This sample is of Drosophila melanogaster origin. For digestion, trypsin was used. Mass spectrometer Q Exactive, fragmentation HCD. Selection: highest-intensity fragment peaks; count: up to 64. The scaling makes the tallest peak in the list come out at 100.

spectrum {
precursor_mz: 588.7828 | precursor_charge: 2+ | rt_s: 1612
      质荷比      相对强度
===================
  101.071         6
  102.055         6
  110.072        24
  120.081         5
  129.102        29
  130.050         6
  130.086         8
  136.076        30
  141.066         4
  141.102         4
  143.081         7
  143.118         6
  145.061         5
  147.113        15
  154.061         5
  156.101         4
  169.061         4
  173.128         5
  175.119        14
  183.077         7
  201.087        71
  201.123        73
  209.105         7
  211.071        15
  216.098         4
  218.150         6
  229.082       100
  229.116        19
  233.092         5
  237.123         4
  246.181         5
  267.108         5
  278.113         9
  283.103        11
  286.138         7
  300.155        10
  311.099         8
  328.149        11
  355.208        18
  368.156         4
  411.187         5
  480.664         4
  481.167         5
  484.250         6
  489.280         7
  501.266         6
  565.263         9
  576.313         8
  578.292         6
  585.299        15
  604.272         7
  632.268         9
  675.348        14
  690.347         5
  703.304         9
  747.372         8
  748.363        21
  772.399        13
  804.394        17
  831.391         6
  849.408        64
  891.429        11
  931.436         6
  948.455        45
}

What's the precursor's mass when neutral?
1175.551 Da, calculated as (m/z − 1.00728) × 2.

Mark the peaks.
y1 +R 175.119, y4 +SNL 489.280, y5 +S 576.313, y6 +N 690.347, y7 +G 747.372, y8 +G 804.394, y9 +S 891.429, y10 +G 948.455, b2 +DI 229.116, b3 +G 286.138, y10-NH3 931.436, a2 201.123

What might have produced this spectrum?
* DIGSGGNSSNLR [99%]

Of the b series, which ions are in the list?
b2 and b3.

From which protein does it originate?
Nuclear pore complex protein Nup205 (Nup205, Q8IQV9), residues 1490 to 1501.

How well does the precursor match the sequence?
Against the calculated m/z of 588.7838, the error is -1.7 ppm.